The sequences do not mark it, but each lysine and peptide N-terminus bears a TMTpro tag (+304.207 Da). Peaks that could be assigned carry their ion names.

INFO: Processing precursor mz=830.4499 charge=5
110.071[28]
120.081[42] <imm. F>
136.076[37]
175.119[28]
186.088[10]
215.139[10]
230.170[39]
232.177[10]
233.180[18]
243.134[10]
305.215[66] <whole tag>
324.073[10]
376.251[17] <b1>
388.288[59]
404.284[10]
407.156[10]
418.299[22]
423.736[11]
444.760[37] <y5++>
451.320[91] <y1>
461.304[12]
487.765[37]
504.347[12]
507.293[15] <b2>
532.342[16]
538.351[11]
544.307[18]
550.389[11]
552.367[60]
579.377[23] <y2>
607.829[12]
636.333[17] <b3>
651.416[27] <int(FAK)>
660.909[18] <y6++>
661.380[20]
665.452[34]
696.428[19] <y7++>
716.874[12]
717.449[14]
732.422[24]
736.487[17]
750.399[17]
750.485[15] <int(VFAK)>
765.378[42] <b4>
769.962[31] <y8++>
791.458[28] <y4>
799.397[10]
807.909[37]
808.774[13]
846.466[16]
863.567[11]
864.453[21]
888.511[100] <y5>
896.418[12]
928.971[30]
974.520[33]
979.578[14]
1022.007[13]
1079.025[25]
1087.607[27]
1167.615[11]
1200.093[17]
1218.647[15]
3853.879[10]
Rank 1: AMEEM(+15.99)NGKDLEGEN(-17.03)IEIVFAKPPDQK
Assignment confidence: very low
Runners-up: AMEEM(+15.99)N(-17.03)GKDLEGENIEIVFAKPPDQK (very low)

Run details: The specimen is from Homo sapiens. Experimental condition: strain: LNCaP; material: nuclear lysate. Protein cleavage by trypsin. Which instrument and fragmentation? Orbitrap Exploris 480 and HCD.